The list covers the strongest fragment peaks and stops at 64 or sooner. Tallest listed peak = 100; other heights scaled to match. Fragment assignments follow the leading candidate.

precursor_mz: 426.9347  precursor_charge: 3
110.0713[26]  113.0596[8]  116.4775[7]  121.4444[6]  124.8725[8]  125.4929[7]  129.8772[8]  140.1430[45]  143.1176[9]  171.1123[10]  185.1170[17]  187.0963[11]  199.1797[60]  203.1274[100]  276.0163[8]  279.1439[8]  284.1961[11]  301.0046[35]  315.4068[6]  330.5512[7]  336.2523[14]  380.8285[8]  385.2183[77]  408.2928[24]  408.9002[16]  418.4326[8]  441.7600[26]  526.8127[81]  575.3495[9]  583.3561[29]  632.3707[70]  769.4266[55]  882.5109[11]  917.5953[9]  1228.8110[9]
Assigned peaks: 575.3495: y4, 632.3707: y5, 769.4266: y6, 385.2183: y6^2+, 882.5109: y7, 441.7600: y7^2+, 526.8127: y9^2+, 583.3561: y10^2+, 284.1961: b3, 199.1797: a2, 143.1176: internal LG-28, 171.1123: internal LG, 110.0713: immonium H
Leading candidate: LLGIIHGLTK(+58.01)R
Match probability: 70%
Could also be: other, probability 30%
Observed mass: 1277.782 Da

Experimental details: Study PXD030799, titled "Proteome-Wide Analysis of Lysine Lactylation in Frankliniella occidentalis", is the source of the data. Sample species: Frankliniella sp. BIOUG14947-G11. Sample details: material: whole insect; extract: anti-lactyllysine immunoaffinity enrichment. Proteolysis: trypsin. MS instrument: Q Exactive HF | fragmentation: HCD.